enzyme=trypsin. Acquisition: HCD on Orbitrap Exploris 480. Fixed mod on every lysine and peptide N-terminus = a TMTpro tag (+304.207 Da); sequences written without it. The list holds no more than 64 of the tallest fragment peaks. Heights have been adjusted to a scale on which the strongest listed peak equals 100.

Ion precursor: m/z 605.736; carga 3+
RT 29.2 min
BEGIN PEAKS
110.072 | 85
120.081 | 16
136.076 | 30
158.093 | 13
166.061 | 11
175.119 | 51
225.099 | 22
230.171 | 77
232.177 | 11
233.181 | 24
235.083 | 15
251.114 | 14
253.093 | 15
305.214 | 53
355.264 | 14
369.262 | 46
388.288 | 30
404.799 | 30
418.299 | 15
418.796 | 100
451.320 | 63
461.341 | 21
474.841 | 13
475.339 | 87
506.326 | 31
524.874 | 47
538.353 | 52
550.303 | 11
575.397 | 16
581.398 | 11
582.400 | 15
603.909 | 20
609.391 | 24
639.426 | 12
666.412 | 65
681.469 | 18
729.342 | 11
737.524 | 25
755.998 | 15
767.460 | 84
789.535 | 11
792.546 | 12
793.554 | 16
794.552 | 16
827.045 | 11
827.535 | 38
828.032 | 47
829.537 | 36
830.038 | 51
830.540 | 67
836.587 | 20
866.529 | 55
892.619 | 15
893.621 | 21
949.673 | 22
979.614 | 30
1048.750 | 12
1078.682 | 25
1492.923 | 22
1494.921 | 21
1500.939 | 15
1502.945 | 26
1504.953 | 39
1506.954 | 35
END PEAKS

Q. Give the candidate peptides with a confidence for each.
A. KVIVTGASK, 0.99

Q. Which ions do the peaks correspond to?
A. 305.214 cleaved tag; 369.262 b1^2; 418.796 b2^2; 451.320 y1; 475.339 b3^2; 524.874 b4^2; 538.353 y2; 575.397 b5^2; 603.909 b6^2; 609.391 y3; 639.426 b7^2; 666.412 y4; 737.524 b1; 767.460 y5; 836.587 b2; 866.529 y6; 949.673 b3; 979.614 y7; 1078.682 y8

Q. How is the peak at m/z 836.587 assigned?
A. For m/z 836.587, the assignment is b2: the first 2 residues (KV), charge 1+.

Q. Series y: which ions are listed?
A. y1, y2, y3, y4, y5, y6, y7 and y8.

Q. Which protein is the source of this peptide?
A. 11-beta-hydroxysteroid dehydrogenase 1 (Hsd11b1, P50172), residues 36 to 44.